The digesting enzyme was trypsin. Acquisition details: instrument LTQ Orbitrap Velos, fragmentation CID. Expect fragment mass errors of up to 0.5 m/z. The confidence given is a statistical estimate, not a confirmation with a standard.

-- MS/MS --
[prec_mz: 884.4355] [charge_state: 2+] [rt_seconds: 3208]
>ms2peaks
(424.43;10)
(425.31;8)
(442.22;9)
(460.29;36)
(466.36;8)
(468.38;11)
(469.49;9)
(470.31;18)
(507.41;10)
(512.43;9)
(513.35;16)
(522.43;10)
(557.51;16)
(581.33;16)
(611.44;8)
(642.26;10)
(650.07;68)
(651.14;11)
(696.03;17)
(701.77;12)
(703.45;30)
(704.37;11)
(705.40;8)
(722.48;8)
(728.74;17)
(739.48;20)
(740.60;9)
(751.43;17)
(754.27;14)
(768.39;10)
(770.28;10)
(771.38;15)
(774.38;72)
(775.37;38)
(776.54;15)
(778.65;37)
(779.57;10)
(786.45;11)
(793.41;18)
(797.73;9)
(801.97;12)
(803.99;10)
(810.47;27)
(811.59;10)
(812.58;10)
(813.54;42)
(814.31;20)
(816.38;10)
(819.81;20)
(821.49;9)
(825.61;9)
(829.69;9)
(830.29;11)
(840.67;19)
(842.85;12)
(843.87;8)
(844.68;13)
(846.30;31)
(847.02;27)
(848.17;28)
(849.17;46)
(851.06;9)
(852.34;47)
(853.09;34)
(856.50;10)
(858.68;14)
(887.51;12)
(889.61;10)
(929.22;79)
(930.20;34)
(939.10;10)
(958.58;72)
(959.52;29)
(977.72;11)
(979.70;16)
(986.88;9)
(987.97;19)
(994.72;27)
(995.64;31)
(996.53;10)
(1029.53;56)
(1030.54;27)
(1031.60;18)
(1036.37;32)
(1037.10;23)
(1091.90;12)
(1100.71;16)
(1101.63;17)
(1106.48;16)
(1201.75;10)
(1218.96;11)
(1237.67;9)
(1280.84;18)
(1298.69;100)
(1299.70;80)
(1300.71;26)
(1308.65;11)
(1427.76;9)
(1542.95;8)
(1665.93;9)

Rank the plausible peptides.
IINEPTAAAIAY[+79.9663]GLDR
Est. probability: 99%
Could also be: n/a

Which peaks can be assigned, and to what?
1298.69	y12
1299.70	y12 isotope
774.38	y6
958.58	y8
650.07	y12++
1029.53	y9
775.37	y6 isotope
460.29	y4
703.45	y5
959.52	y8 isotope
810.47	b8
1030.54	y9 isotope
994.72	b10
739.48	b7
470.31	b4
1100.71	y10
771.38	y14++
887.51	y7
1308.65	b12
704.37	y5 isotope
811.59	b8 isotope
1201.75	y11
740.60	b7 isotope
1427.76	y13
722.48	b7-NH3